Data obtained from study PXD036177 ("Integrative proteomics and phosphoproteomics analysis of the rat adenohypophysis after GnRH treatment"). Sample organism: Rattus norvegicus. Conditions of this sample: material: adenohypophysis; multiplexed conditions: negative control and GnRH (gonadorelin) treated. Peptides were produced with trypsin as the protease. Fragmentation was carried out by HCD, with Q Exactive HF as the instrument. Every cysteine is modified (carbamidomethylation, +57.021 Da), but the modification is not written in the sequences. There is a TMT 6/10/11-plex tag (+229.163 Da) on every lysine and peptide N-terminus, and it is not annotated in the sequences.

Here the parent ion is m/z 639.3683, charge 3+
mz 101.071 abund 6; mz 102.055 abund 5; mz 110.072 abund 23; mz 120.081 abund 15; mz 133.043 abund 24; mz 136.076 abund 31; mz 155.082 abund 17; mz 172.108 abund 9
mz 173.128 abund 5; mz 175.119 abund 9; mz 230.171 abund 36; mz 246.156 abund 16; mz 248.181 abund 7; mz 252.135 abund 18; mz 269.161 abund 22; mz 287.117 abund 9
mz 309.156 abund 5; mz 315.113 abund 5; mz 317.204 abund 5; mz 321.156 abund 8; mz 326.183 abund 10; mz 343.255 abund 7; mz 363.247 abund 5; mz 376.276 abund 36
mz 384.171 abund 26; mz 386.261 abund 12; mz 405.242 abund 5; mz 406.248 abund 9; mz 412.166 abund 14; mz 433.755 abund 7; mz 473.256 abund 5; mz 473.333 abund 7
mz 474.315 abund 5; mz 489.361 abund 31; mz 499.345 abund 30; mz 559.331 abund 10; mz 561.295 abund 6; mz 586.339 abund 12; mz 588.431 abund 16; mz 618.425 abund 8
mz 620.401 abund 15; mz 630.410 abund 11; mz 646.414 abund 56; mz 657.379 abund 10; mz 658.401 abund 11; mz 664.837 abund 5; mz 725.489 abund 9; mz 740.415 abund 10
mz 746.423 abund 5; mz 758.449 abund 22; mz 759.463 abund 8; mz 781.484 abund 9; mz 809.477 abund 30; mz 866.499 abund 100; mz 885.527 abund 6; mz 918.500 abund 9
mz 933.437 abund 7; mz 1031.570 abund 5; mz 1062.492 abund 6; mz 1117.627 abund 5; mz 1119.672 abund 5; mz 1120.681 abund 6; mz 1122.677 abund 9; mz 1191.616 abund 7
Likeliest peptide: LSSIQCICHVIK 0.99
Modifications: only the fixed ones; Molecular formula: C78[13C]8H148N20[15N]2O22S2; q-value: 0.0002; Organism: Rattus norvegicus; Measured neutral mass: 1915.083 Da
Assigned peaks:
  230.17 whole tag
  376.28 y1
  489.36 y2
  133.04 imm(C(cam))
  110.07 imm(H)
  588.43 y3
  630.41 b4
  918.50 b6
  725.49 y4
  343.26 b1
  1191.62 b8
  885.53 y5
  101.07 imm(Q)
  664.84 b9^2
  363.25 y4^2
  1031.57 b7